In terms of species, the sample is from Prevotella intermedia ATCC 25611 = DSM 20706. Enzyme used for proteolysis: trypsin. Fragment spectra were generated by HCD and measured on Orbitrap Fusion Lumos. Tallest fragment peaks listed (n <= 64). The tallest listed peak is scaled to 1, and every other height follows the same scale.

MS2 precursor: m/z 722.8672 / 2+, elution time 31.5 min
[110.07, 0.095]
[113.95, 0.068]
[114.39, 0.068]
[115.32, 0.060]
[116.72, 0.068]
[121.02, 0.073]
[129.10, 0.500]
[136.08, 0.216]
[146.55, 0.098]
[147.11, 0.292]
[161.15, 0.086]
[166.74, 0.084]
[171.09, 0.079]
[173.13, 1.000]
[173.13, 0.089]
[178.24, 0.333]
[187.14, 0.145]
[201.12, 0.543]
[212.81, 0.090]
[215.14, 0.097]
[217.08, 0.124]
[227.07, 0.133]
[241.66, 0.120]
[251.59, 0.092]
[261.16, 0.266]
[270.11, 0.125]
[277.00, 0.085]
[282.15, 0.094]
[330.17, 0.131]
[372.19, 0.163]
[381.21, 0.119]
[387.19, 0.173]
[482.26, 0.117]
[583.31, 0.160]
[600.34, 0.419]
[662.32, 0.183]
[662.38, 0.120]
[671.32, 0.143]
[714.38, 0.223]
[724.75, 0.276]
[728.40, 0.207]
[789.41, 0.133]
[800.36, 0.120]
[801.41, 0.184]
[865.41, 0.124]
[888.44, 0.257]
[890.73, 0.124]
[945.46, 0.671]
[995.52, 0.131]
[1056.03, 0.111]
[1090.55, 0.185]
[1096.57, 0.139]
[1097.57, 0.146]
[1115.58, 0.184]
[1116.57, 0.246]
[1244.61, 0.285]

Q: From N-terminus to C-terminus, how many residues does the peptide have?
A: It has 14 residues.

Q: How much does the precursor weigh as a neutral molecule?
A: The m/z less the proton mass (1.00728), all multiplied by 2, is 1443.720 Da.

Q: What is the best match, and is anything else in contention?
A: TVEGLGSSNPIENK
Match probability: 99%
Other contenders: n/a

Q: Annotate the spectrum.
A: 147.11 [y1+], 261.16 [y2+], 600.34 [y5+], 714.38 [y6+], 801.41 [y7+], 888.44 [y8+], 945.46 [y9+], 1115.58 [y11+], 1244.61 [y12+], 201.12 [b2+], 330.17 [b3+], 387.19 [b4+], 129.10 [y1-H2O+], 372.19 [y3-H2O+], 583.31 [y5-NH3+], 1097.57 [y11-H2O+], 482.26 [b5-H2O+], 173.13 [a2+]

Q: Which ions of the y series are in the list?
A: y1, y2, y5, y6, y7, y8, y9, y11 and y12.

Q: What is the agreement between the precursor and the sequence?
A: theoretical_mz=722.8675; error=-0.5 ppm.